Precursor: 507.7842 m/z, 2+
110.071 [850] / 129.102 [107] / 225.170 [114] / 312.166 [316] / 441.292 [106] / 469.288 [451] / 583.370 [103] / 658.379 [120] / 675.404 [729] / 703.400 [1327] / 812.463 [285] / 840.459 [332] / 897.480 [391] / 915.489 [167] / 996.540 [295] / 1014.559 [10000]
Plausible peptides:
1. RIAQPHHGV, very high, 99%
PTMs: none
Molecular formula: C44H71N17O11
Calculated mass: 1013.5519 Da
Error: +1.9 ppm
Matched intensity: 94%
Source protein: Disks large-associated protein 5 (DLGAP5, Q15398)
Protein's organism: Homo sapiens
Neutral mass: 1013.554 Da
Stretches of unproven order: R1-Q4, P5-H6
Fragment matches:
110.071 [850] "imm H" / 129.102 [107] "none" / 225.170 [114] "none" / 312.166 [316] "y3" / 441.292 [106] "a4" / 469.288 [451] "b4" / 583.370 [103] "none" / 658.379 [120] "none" / 675.404 [729] "a6" / 703.400 [1327] "b6" / 812.463 [285] "a7" / 840.459 [332] "b7" / 897.480 [391] "b8" / 915.489 [167] "none" / 996.540 [295] "none" / 1014.559 [10000] "parent"

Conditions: Derived from Homo sapiens. Conditions of this sample: run type: fraction series; strain: SK-N-MC expressing HLA-A*02:01; material: cells; health: Ewing sarcoma; treatment: untreated; extract: HLA class I peptides (bb7.2 immunoprecipitation); fraction: 9. Digestion: none; peptides measured without protease treatment. Tandem mass spectra were obtained on Orbitrap Fusion.